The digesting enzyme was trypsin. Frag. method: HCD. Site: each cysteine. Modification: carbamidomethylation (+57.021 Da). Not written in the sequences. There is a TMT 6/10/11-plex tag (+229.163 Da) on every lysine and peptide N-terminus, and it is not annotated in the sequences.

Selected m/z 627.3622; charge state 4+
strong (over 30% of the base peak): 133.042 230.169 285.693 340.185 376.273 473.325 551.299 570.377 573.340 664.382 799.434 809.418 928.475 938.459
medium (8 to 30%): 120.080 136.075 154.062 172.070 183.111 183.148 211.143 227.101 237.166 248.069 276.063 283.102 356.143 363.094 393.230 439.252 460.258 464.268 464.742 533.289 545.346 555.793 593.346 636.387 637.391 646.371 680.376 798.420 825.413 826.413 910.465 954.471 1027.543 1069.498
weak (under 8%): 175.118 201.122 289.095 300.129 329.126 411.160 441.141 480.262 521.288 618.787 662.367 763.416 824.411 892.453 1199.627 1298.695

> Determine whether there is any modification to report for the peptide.
Negative.

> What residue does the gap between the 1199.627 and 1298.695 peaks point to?
The residue mass of valine (V) is 99.068, which matches the gap of 99.068.

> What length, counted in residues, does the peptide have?
Residues: 19.

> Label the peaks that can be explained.
230.169 (whole tag) | 237.166 (y2²⁺) | 285.693 (y3²⁺) | 340.185 (internal-LPE) | 356.143 (internal-PEE) | 376.273 (y1) | 439.252 (internal-VPLE) | 460.258 (b2) | 473.325 (y2) | 545.346 (a3) | 570.377 (y3) | 573.340 (b3) | 799.434 (b5) | 910.465 (b6-H2O) | 928.475 (b6) | 1027.543 (b7) | 1199.627 (b9) | 1298.695 (b10)

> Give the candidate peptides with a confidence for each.
ETLPEEVTAVPLEVSLPPK (99%)